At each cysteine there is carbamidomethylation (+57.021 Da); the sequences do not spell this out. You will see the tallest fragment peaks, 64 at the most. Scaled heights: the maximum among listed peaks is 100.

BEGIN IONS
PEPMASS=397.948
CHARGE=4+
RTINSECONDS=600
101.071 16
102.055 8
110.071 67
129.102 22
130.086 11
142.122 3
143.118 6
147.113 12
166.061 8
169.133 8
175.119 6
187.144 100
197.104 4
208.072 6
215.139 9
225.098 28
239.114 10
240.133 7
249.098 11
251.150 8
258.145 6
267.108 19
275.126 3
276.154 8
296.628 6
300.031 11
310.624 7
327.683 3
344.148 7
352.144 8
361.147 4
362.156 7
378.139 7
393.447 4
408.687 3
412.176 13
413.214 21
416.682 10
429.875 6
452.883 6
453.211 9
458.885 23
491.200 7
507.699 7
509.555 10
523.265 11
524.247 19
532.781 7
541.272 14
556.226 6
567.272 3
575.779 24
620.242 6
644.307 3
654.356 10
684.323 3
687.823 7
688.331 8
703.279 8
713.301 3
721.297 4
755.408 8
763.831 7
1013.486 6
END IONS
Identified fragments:
immonium Q 101.071
immonium E 102.055
immonium H 110.071
y1-18 129.102
y1-17 130.086
y1 147.113
a2 187.144
internal SH-28 197.104
b2 215.139
internal SH 225.098
internal HE-28 239.114
internal HE-18 249.098
y2-18 258.145
internal HE 267.108
internal HH 275.126
y2 276.154
y5^2+ 327.683
internal SHH-18 344.148
internal SHH 362.156
prec-18^4+ 393.447
b7-18^2+ 408.687
y3 413.214
y10^3+ 429.875
y11^3+ 458.885
internal SHHE 491.200
y4-18 523.265
y4-17 524.247
y4 541.272
y9^2+ 575.779
y10^2+ 644.307
y5 654.356
y11^2+ 687.823
y11^2+ 13C 688.331
y6 755.408
y8 1013.486
Best hit: TLSHHEETLQHEK
Conf.: near certain
Modified residues: none
Formula: C67H105N21O24
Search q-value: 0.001
Measured neutral mass: 1587.763 Da
Peptide ends: one end was not made by the enzyme

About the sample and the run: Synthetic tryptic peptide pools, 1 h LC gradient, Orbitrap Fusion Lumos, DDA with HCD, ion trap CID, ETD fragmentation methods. The data were collected using HCD fragmentation. The peptides are synthetic standards.